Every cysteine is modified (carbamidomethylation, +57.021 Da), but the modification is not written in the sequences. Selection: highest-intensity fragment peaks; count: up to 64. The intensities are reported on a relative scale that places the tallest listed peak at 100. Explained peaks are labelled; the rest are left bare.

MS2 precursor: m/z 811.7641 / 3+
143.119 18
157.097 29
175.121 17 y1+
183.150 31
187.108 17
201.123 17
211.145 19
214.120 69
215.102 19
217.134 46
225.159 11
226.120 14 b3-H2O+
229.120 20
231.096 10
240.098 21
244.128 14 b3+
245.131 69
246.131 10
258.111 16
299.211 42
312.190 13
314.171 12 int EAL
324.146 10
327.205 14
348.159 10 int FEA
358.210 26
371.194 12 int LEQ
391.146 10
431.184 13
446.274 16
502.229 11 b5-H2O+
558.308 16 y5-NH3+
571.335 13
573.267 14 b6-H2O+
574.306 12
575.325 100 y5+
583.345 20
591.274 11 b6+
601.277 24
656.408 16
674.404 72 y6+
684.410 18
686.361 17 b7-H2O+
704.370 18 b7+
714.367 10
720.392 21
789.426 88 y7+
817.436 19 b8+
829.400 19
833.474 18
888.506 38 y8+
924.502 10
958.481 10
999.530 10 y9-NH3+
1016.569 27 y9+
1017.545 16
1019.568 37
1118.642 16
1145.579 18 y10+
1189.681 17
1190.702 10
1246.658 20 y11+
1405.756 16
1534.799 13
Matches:
  AATFEALLEQLTEQVDVPFGVR: 99%
PTMs: none
Precursor mass error: +4.8 ppm
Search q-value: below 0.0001
From protein: Doublecortin domain-containing protein 2C (DCDC2C, A8MYV0)
Probably co-isolated: GVGLPFLPITSSDIDVVESEAVSVLHHWLK (4+, m/z 811.94): 157.097 [b2+]; 214.120 [b3+]; 327.205 [b4+]; 684.410 [b7+]; 720.392 [y5+]; 1189.681 [y10+]; 1405.756 [y12+]; 1534.799 [y13+]

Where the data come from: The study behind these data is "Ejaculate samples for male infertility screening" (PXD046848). Derived from Homo sapiens. Experimental condition: material: spermatozoa; clinical group: healthy normozoospermic fertile. enzyme=trypsin. Recorded on Q Exactive HF.